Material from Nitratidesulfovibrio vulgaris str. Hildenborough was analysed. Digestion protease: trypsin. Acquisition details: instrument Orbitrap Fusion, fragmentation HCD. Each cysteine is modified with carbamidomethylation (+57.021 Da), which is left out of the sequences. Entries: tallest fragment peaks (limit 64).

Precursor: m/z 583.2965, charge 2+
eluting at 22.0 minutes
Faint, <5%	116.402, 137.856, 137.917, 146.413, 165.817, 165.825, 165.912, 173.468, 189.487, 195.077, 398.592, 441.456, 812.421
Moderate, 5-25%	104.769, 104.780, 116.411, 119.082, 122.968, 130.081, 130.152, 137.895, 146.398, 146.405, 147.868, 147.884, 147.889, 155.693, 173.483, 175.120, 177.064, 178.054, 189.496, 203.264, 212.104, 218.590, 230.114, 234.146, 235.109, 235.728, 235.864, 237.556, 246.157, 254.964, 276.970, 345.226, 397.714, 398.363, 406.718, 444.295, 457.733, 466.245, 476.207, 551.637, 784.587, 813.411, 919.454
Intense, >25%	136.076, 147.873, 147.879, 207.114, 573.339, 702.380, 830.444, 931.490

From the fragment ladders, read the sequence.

Taking the precursor at m/z 583.2965 with its charge of 2+, we get a neutral mass of 1164.578 Da.

y fragments, read from the C-terminus, starting with one water and one proton (19.018):
y1 175.120: +156.102 = R
y2 246.157: +71.037 = A
y3 345.226: +99.069 = V
y4 444.295: +99.069 = V
y5 573.339: +129.044 = E
y6 702.380: +129.041 = E
y7 830.444: +128.064 = Q
y8 931.490: +101.046 = T
Spacing between the final y ion and MH+: 234.10 = perhaps A + Y, or F + S, or H + P (order unknown)

Combined: [234.10 Da]TQEEVVAR. These steps give only the mass of each gap.

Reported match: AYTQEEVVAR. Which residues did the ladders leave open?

234.10: AY, 234.100 by calculation
Calculated mass 1164.578 Da; observed 1164.578 Da.

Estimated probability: 0.99
Explained peaks: 931.49 = y8 | 702.38 = y6 | 207.11 = a2 | 136.08 = Imm-Y | 830.44 = y7 | 573.34 = y5 | 444.30 = y4 | 345.23 = y3 | 235.11 = b2 | 246.16 = y2 | 230.11 = internal TQ | 406.72 = y7-H2O++ | 813.41 = y7-NH3 | 457.73 = y8-NH3++ | 175.12 = y1 | 212.10 = internal TQ-H2O | 466.25 = y8++ | 812.42 = y7-H2O